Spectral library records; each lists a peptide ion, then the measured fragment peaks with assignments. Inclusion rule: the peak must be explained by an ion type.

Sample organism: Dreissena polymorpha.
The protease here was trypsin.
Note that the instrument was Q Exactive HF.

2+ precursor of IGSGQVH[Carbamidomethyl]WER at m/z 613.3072
86.097 Th, 100 [Imm-L/I]
101.071 Th, 6 [Imm-Q]
110.072 Th, 97 [Imm-H]
112.087 Th, 6 [Imm-R-NH3]
143.117 Th, 5 [a2]
145.061 Th, 6 [GS internal]
158.092 Th, 4 [y1-NH3]
171.112 Th, 20 [b2]
175.119 Th, 44 [y1]
304.161 Th, 14 [y2]
330.141 Th, 4 [GSGQ internal]
392.196 Th, 5 [y5²⁺]
484.737 Th, 14 [y7²⁺]
490.242 Th, 46 [y3]
519.249 Th, 4 [y8-H2O²⁺]
519.747 Th, 5 [y8-NH3²⁺]
528.256 Th, 23 [y8²⁺]
547.763 Th, 4 [y9-H2O²⁺]
556.765 Th, 44 [y9²⁺]
604.299 Th, 5 [precursor-H2O²⁺]
604.785 Th, 7 [precursor-NH3²⁺]
684.320 Th, 62 [y4]
736.372 Th, 5 [b7]
783.385 Th, 30 [y5]
911.453 Th, 5 [y6]
968.463 Th, 6 [y7]
1055.494 Th, 7 [y8]
1112.530 Th, 49 [y9]
Confidence: fairly confident, 90%